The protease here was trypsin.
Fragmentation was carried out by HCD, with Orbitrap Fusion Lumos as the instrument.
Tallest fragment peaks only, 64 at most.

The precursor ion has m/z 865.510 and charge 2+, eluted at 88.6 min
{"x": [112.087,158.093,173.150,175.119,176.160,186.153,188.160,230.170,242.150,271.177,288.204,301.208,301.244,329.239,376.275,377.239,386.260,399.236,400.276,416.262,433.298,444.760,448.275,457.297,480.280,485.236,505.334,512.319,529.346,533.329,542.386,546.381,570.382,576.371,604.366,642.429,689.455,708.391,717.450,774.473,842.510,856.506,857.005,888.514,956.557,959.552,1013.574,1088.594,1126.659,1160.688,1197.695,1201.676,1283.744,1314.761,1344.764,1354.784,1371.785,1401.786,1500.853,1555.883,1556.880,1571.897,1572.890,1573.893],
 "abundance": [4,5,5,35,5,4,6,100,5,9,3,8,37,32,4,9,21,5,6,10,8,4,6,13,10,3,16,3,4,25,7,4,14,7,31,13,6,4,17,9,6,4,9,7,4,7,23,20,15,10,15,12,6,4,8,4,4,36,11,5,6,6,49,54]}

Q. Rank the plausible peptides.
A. [TMT6plex]-VGFAIGNAELIGALR (firm, 99%)

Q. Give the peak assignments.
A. imm. R-NH3 112.087, y1-NH3 158.093, y1 175.119, whole tag 230.170, internal AIG 242.150, y2-NH3 271.177, y2 288.204, a1 301.244, b1 329.239, y7-H2O++ 377.239, b2 386.260, y4-NH3 399.236, y4 416.262, a3 505.334, y5-NH3 512.319, y5 529.346, b3 533.329, a4 576.371, b4 604.366, y6 642.429, a5 689.455, b5 717.450, b6 774.473, y8 842.510, precursor-H2O++ 856.506, precursor-NH3++ 857.005, b7 888.514, y9 956.557, b8 959.552, y10 1013.574, b9 1088.594, y11 1126.659, y12 1197.695, b10 1201.676, b11 1314.761, y13 1344.764, b12 1371.785, y14 1401.786
Probably co-isolated: [TMT6plex]-AVGLPLFEQIGK[TMT6plex], charge 2, m/z 865.54; its peaks: y1 376.275, b2 400.276, y2 433.298, b3 457.297, y3 546.381, b4 570.382, y8 1160.688, b11 1354.784